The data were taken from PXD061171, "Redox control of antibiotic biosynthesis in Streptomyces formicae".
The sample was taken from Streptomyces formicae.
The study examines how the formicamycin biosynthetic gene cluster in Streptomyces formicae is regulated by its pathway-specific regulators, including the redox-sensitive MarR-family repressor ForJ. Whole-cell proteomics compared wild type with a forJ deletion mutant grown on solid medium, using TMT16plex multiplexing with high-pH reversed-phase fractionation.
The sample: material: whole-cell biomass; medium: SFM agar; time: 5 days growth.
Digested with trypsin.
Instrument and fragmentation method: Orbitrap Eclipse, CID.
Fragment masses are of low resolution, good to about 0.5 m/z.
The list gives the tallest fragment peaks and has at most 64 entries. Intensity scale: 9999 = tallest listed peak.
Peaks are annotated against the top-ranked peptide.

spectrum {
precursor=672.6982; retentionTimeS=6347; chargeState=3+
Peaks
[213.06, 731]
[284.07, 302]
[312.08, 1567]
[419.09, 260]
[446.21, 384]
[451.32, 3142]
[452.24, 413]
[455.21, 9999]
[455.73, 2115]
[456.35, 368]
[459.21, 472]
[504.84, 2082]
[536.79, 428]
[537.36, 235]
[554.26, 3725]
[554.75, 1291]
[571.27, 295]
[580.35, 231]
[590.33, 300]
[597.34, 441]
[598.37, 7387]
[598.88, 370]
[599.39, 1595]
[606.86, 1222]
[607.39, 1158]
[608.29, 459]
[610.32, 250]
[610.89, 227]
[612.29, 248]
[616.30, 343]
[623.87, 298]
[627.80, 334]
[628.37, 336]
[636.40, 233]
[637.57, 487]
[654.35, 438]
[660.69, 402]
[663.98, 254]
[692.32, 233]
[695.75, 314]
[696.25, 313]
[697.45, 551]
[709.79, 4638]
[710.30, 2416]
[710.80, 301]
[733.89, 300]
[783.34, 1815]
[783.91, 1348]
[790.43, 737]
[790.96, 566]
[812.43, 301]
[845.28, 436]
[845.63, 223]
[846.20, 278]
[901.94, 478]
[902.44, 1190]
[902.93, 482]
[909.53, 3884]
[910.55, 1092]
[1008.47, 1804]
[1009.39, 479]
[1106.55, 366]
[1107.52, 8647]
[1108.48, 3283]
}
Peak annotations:
y1	451.32
y5^2	455.21
b5^2 or y6^2	504.84
b6^2	554.26
y2-H2O	580.35
y2	598.37
y3	697.45
b9^2	709.79
b10^2 or y10^2	783.34
y4	812.43
y5	909.53
y5 iso1	910.55
b5	1008.47
b5 iso1	1009.39
b6	1107.52
b6 iso1	1108.48
Potential peptides:
  (tmtpro)-FMFDYVPDVFK(tmtpro) (0.99)
Precursor mass error: +0.2 ppm
Explained intensity: 65%
Bonds covered: 6 of 10
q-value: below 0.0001
Measured neutral mass: 2015.073 Da
Order not fixed by the main ion series: F1-Y5